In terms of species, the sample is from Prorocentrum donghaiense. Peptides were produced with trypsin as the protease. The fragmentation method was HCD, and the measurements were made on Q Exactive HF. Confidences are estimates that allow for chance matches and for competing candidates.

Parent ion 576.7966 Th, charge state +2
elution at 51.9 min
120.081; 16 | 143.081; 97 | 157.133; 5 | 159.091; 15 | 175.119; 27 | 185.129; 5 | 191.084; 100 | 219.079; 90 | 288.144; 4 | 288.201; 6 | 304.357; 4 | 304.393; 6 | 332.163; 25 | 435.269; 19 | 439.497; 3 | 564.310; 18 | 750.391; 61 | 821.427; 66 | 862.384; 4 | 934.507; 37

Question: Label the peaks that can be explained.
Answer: {"imm(F)": 120.081, "internal LA-CO": 157.133, "imm(W)": 159.091, "y1": 175.119, "internal LA": 185.129, "a2": 191.084, "b2": 219.079, "y2": 288.201, "b3": 332.163, "y3": 435.269, "y4": 564.310, "y5": 750.391, "y6": 821.427, "y7": 934.507}

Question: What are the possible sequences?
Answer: SMLAWEFLR
Reliability: 0.99

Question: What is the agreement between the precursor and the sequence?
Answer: The calculated m/z equals 576.7972; accordingly, the error equals -1.0 ppm.

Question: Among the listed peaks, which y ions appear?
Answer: y1, y2, y3, y4, y5, y6 and y7.